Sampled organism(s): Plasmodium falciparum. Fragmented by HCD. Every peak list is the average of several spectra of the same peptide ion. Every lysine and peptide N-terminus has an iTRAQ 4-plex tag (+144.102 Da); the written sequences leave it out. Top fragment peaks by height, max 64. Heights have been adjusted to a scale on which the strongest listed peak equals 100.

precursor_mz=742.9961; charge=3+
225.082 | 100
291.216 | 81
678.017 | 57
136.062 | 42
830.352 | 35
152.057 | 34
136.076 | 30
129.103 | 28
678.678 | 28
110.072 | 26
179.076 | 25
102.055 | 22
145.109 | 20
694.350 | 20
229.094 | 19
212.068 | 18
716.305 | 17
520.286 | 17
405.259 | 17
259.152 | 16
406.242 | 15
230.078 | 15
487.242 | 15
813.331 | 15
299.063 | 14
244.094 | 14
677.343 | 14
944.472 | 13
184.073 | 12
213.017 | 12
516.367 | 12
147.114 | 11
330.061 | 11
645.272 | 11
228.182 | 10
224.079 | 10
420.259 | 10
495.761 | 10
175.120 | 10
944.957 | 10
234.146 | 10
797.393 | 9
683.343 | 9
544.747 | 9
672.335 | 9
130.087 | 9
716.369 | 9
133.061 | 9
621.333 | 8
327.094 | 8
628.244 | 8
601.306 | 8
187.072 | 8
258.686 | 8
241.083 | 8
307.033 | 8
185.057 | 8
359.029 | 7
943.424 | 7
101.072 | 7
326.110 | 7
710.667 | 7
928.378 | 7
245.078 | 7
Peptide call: NNNDNNIEENDNYNDK
Match confidence: 99%
Other candidates: none close
Modifications: only the fixed ones
Elemental formula: C83[13C]6H135N27[15N]2O38
Explained intensity: 27%
Cleavages seen: 10 of 15
Annotated peaks:
102.055,imm. E
136.076,imm. Y
145.109,tag ion
259.152,b1
291.216,y1
406.242,y2
487.242,b3
520.286,y3
683.343,y4
716.305,b5
797.393,y5
830.352,b6
943.424,b7